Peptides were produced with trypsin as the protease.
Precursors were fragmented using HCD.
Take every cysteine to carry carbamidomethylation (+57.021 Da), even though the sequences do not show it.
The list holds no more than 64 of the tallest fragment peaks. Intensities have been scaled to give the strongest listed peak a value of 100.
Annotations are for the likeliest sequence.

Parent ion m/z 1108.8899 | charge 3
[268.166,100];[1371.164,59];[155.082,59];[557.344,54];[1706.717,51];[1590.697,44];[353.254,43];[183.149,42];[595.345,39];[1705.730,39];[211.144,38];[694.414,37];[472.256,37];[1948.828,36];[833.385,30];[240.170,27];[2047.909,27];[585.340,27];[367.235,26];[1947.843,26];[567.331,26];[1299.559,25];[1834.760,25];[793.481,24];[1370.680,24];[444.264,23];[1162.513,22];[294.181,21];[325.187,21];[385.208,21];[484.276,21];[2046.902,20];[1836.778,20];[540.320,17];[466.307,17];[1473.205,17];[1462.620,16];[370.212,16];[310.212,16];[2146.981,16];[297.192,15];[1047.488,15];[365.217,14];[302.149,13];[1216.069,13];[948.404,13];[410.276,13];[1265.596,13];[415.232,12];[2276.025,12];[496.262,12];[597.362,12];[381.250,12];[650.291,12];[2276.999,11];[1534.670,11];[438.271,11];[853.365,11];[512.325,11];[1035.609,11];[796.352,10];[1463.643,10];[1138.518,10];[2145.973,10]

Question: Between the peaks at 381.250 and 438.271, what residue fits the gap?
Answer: With a residue mass of 57.021, glycine (G) matches the gap of 57.021.

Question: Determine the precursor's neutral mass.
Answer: Evaluating 3 × (m/z − 1.00728) gives 3323.648 Da.

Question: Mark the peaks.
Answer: 155.082 [b2]; 183.149 [internal PL-CO]; 211.144 [internal PL]; 240.170 [a3]; 268.166 [b3]; 294.181 [y2]; 302.149 [internal GFP]; 310.212 [internal PIV]; 353.254 [a4]; 365.217 [y3]; 367.235 [internal PIVG]; 381.250 [b4]; 385.208 [internal VGVE]; 410.276 [a5]; 415.232 [internal IGFP]; 438.271 [b5]; 466.307 [internal PIVGV]; 496.262 [y4]; 557.344 [a6]; 567.331 [b6-H2O]; 585.340 [b6]; 595.345 [internal PIVGVE]; 650.291 [y11++]; 833.385 [y7]; 853.365 [y15++]; 948.404 [y8]; 1047.488 [y9]; 1162.513 [y10]; 1216.069 [y22++]; 1265.596 [y23++]; 1299.559 [y11]; 1370.680 [y25++]; 1462.620 [y12]; 1590.697 [y14]; 1705.730 [y15]; 1834.760 [y16]; 1947.843 [y17]; 2046.902 [y18]; 2047.909 [y18 isotope]; 2145.973 [y19]; 2146.981 [y19 isotope]

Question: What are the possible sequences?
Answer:
  GPLIGFPIVGVEVVLEDGAYHDVDSSYMAFK, very strong

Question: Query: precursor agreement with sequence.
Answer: Expected m/z 1108.8881; deviation +1.6 ppm.

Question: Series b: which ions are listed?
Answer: b2, b3, b4, b5 and b6.

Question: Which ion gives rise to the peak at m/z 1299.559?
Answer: The peak at m/z 1299.559 is the ion y11, which here means the last 11 residues (HDVDSSYMAFK), charge 1+.

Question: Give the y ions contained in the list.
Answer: y2, y3, y4, y7, y8, y9, y10, y11, y12, y14, y15, y16, y17, y18, y19, y22, y23 and y25.